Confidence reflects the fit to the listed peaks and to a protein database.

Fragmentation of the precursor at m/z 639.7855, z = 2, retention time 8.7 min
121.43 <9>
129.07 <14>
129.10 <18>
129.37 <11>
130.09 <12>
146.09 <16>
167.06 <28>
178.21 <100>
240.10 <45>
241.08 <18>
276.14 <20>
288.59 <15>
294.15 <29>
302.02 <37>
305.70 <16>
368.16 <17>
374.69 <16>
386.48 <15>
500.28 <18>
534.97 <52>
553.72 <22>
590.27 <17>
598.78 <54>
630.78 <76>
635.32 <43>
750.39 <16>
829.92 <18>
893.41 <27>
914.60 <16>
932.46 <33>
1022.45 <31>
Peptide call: QQEEEAAAQM(ox)K (prob. 90%)
Mods: oxidation on M10
Cleavages seen: 4 of 10
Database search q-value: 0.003
Organism: Homo sapiens
Peak labels:
| m/z | ion |
|---|---|
| 129.10 | y_1-H2O |
| 130.09 | y_1-NH3 |
| 240.10 | b_2-NH3 |
| 276.14 | y_2-H2O |
| 294.15 | y_2 |
| 368.16 | b_3-H2O |
| 500.28 | y_5-CH4SO |
| 630.78 | precursor-H2O++ |
| 635.32 | y_6 |
| 893.41 | y_8 |
| 1022.45 | y_9 |

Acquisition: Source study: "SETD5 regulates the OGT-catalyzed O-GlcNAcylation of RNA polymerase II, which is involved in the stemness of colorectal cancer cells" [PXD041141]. In terms of species, the sample is from Homo sapiens. The study asks how SETD5 drives stemness of colorectal cancer cells and whether it mediates OGT-catalyzed O-GlcNAcylation of RNA polymerase II. For mass spectrometry, Flag-tagged SETD5 was expressed in HEK293T cells together with OGT under OGA inhibitor (Thiamet-G) treatment, immunoprecipitated, and gel-digested to map its O-GlcNAcylation sites. Recorded for this sample: material: cells; genotype: overexpression of Flag-tagged SETD5 and OGT; treatment: Thiamet-G (OGA inhibitor); extract: anti-FLAG immunoprecipitation, SETD5 gel band in-gel tryptic digest. The digesting enzyme was trypsin. Instrument: Orbitrap Fusion Lumos; fragmentation: HCD.